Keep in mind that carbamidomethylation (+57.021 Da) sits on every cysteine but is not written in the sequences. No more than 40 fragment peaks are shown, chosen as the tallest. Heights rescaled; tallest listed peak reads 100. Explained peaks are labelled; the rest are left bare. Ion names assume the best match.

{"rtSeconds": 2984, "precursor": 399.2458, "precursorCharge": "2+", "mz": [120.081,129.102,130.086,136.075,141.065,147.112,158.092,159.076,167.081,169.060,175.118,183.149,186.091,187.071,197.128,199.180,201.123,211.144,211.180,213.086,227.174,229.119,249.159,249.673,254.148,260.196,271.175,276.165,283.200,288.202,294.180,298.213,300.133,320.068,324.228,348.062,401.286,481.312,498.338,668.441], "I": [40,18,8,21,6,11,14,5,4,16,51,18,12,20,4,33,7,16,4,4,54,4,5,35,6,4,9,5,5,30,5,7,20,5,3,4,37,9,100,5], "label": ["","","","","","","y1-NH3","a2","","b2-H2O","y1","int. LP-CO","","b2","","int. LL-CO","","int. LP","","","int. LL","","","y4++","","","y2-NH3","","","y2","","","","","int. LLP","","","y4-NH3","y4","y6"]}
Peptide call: EGLLPLR 0.60; else EGLPLLR 0.40
Neutral mass: 796.477 Da

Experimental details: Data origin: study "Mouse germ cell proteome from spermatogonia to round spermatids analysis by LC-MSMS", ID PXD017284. The sample derives from Mus musculus. Recorded for this sample: material: male germ cells; fraction: fraction 3. The protease used was trypsin. Acquisition: HCD on Q Exactive HF.